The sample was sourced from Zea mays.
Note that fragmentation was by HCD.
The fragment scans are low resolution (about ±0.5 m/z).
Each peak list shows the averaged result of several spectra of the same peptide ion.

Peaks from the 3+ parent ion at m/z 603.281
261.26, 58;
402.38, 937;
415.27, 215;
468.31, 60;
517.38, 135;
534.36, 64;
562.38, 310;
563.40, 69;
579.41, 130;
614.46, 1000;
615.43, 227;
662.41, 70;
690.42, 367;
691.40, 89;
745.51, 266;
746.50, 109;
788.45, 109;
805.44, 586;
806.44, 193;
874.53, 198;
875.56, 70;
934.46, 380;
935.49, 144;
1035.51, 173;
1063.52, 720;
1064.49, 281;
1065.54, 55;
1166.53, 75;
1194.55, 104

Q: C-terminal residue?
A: Residue: lysine (K).

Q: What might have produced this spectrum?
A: REEFQDEEMPDVRK
ID confidence: high

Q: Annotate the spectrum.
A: {"y3": 402.38, "y4": 517.38, "y5": 614.46, "y6": 745.51, "y7": 874.53, "b3": 415.27, "b4": 562.38, "b5": 690.42, "b6": 805.44, "b7": 934.46, "b8": 1063.52, "b9": 1194.55, "b6-NH3": 788.45, "a4": 534.36, "a5": 662.41, "a8": 1035.51, "a9": 1166.53, "b4 13C": 563.40, "y5 13C": 615.43, "b5 13C": 691.40, "y6 13C": 746.50, "b6 13C": 806.44, "y7 13C": 875.56, "b7 13C": 935.49, "b8 13C": 1064.49}

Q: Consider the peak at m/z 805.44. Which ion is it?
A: m/z 805.44, ion b6, the first 6 residues (REEFQD), charge 1+.

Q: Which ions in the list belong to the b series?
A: b3, b4, b5, b6, b7, b8 and b9.